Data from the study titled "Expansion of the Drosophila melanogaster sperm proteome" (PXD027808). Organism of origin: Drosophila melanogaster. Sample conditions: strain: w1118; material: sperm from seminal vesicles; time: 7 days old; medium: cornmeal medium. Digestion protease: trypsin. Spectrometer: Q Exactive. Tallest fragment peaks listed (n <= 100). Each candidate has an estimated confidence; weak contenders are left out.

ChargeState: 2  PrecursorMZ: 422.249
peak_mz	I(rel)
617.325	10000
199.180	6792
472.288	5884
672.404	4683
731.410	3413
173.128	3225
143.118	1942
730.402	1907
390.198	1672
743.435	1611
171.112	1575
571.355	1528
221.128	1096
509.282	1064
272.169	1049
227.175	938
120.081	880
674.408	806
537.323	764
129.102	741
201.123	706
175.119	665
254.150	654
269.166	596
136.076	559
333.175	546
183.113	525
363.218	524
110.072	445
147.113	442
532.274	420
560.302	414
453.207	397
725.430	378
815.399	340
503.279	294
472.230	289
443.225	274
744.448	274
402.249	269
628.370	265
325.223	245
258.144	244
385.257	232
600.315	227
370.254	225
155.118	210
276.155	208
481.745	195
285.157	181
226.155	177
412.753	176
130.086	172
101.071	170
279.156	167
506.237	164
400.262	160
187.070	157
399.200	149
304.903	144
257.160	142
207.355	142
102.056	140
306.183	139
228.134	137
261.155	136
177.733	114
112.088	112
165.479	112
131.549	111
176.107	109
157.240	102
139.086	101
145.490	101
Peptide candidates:
* LLGGLGGEK, weak
* LIGGLGGEK, weak
Peak annotations under the best match: Imm-E at 102.06; y1-18 at 129.10; y1-17 at 130.09; y1 at 147.11; a2 at 199.18; b2 at 227.18; int LGG at 228.13; y2-18 at 258.14; y2 at 276.16; int GGLG at 285.16; y3 at 333.18; y4 at 390.20; y5 at 503.28; y6 at 560.30; y7 at 617.33; y8 at 730.40
Probably co-isolated: VATVSLPR, charge 2, m/z 421.76; its peaks: b2 at 171.11; y1 at 175.12; y2 at 272.17; y3 at 385.26; y4 at 472.29; y5 at 571.36; y6 at 672.40; y7 at 743.44